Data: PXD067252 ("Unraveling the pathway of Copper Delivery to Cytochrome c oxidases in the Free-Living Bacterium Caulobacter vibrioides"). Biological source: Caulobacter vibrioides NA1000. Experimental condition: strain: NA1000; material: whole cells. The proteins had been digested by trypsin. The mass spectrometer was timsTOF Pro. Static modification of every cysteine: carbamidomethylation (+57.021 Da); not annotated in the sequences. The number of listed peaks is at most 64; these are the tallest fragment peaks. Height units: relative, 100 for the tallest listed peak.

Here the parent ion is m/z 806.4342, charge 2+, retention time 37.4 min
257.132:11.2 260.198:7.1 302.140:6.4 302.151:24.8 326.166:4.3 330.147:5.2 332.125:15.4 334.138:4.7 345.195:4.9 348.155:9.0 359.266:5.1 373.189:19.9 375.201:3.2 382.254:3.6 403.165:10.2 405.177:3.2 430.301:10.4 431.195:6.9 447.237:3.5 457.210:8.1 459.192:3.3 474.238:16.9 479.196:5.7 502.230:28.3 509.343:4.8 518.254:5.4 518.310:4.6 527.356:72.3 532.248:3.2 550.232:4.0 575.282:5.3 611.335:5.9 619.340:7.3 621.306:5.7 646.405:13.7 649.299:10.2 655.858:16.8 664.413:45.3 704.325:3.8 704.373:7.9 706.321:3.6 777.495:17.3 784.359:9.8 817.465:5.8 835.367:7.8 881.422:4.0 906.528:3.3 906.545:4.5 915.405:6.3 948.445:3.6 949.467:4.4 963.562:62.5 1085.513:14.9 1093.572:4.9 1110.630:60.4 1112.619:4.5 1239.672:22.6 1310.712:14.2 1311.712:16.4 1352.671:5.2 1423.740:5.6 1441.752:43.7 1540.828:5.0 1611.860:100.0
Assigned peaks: y2 (260.198); y3 (359.266); y4 (430.301); y5 (527.356); y6 (664.413); y7 (777.495); y8 (906.545); y9 (963.562); y10 (1110.630); y11 (1239.672); y12 (1310.712); y12++ (655.858); y13 (1441.752); y14 (1540.828); b3 (302.151); b4 (373.189); b5 (502.230); b6 (649.299); b7 (706.321); b8 (835.367); b9 (948.445); b10 (1085.513); b13 (1352.671); y11-H2O++ (611.335); y13-H2O (1423.740); a4 (345.195); a5 (474.238); a6 (621.306); precursor (1611.860); internal-AEF-H2O (330.147); internal-MAE (332.125); internal-EFG (334.138); internal-AEF (348.155); internal-AEFG (405.177); internal-VMAE (431.195); internal-MAEF (479.196); y12 iso1 (1311.712)
Candidates, best first:
1. AVMAEFGEIHPAVLK	99%
Mods: none | Formula: C74H118N18O20S | Monoisotopic mass: 1610.8490 Da | Precursor error: +3.0 ppm | Matched intensity: 82% | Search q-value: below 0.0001 | Protein: Phenylalanine--tRNA ligase beta subunit (pheT, Q9A9E5) | Protein's organism: Caulobacter vibrioides | Precursor neutral mass: 1610.854 Da